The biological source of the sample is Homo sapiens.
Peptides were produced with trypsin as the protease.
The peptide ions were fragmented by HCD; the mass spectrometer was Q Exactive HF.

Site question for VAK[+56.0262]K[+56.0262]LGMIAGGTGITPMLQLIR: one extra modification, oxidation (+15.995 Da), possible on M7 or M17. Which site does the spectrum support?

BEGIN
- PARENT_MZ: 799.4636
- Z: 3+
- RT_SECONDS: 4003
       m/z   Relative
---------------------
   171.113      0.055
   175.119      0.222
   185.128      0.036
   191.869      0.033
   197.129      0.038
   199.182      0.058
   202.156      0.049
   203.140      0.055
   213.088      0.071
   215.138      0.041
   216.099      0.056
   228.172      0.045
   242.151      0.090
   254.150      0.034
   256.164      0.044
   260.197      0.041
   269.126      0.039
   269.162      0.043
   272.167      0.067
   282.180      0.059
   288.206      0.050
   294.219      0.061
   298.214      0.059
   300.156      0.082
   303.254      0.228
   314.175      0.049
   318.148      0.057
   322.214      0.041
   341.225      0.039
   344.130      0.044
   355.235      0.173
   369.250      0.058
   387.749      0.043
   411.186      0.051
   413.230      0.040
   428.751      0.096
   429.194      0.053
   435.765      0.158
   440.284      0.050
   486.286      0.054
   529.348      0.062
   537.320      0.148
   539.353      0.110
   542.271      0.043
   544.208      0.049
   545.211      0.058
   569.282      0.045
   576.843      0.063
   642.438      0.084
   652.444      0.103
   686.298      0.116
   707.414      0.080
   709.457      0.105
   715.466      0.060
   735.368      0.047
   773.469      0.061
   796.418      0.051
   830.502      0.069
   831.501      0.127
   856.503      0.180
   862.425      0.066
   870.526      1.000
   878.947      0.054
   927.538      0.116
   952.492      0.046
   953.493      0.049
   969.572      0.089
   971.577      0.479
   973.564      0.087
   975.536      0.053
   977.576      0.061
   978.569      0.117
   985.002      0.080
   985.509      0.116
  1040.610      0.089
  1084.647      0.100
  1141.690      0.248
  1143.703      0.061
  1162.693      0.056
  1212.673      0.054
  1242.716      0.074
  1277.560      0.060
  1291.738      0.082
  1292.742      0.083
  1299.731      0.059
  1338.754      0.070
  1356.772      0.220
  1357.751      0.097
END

The site is M7, and the peptide is written VAK[+56.0262]K[+56.0262]LGM[+15.9949]IAGGTGITPMLQLIR. Placement on M7 fits y7 at 870.526, y8 at 971.577 and y10 at 1141.690; placement on M17 does not.

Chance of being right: 90%
Explained peaks:
y7 870.53
y8 971.58
y10 1141.69
y1 175.12
y13 1356.77
b7 856.50
b3 355.24
y7^2+ 435.77
b4 539.35
b6 709.46
b5 652.44
y9 1084.65
b7^2+ 428.75
internal LQ 242.15
b8 969.57
b9 1040.61
y5 642.44
y11 1242.72
y13-18 1338.75
y4 529.35
y6 773.47
y12 1299.73
internal K[+56.0262]L 298.21
internal K[+56.0262]K[+56.0262] 369.25
internal LGM[+15.9949] 318.15
internal GGT 216.10
b2 171.11
y8^2+ 486.29
y2 288.21
internal AK[+56.0262]K[+56.0262] 440.28
internal AK[+56.0262]-28 228.17
internal AK[+56.0262] 256.16
internal IT 215.14
internal IT-18 197.13
internal IA 185.13